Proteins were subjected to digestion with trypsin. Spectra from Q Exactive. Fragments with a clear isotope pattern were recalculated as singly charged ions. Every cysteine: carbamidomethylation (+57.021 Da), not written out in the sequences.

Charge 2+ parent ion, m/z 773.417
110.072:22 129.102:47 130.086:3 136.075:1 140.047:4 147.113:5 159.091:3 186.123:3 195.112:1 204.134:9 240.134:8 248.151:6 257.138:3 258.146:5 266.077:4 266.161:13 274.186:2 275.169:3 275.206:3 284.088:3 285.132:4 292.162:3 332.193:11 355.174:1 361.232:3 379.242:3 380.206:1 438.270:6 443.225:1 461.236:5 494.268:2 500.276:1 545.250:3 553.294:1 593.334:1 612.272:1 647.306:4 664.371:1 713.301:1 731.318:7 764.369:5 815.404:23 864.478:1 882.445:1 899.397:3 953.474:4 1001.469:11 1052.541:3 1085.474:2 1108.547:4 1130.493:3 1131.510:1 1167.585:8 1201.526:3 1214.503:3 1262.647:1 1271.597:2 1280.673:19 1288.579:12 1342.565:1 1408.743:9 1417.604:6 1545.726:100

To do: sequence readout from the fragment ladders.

Converting the precursor at m/z 773.417 (2+) to neutral mass gives 1544.819 Da.

We read the y series from the C-terminus, starting from water plus a proton (19.018):
y1 147.113: +128.095 = K
y2 275.206: +128.093 = K
y3 438.270: +163.064 = Y
y4 553.294: +115.024 = D
y? 882.445: +329.151 = a gap, not read here
y? 953.474: +71.029 = A
y? 1052.541: +99.067 = V
y? 1167.585: +115.044 = D
y? 1280.673: +113.088 = L/I
From the final y ion to the whole peptide (MH+): 265.15 = perhaps H + K (order unknown)

b ladder (N-terminus first), start = proton (1.007):
b2 266.161: +265.154 = perhaps H + K (order unknown)
b3 379.242: +113.081 = L/I
b4 494.268: +115.026 = D
b5 593.334: +99.066 = V
b6 664.371: +71.037 = A
b8 864.478: +200.107 = perhaps L/I + S, or T + V (order unknown)
b10 1108.547: +244.069 = perhaps D + E, or M(+15.99) + P (order unknown)
b11 1271.597: +163.050 = Y
What is left from the last b ion to MH+ less water: 256.22 = a gap, not read here

Given the precursor mass, the b ion at 864.478 and the y ion at 553.294 break bonds that are 129.06 apart: E

These steps get as far as [265.154 Da]LDVA[200.107 Da]EDYKK, leaving the gaps open. L = Leu or Ile.

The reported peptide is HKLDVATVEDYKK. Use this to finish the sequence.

- HK: calculated 265.154, observed 265.154
- TV: calculated 200.116, observed 200.107
Peptide mass: 1544.820 Da (calculated).

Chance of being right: 99%
Fragment annotation: y1 +K at 147.113, y2 +K at 275.206, y3 +Y at 438.270, y4 +D at 553.294, y7 +TVE at 882.445, y8 +A at 953.474, y9 +V at 1052.541, y10 +D at 1167.585, y11 +L at 1280.673, y12 +K at 1408.743, b2 +HK at 266.161, b3 +L at 379.242, b4 +D at 494.268, b5 +V at 593.334, b6 +A at 664.371, b8 +TV at 864.478, b10 +ED at 1108.547, b11 +Y at 1271.597, y1-H2O at 129.102, y1-NH3 at 130.086, y6-NH3 at 764.369, y11-H2O at 1262.647, b2-H2O at 248.151, b3-H2O at 361.232, Imm-H at 110.072, Imm-Y at 136.075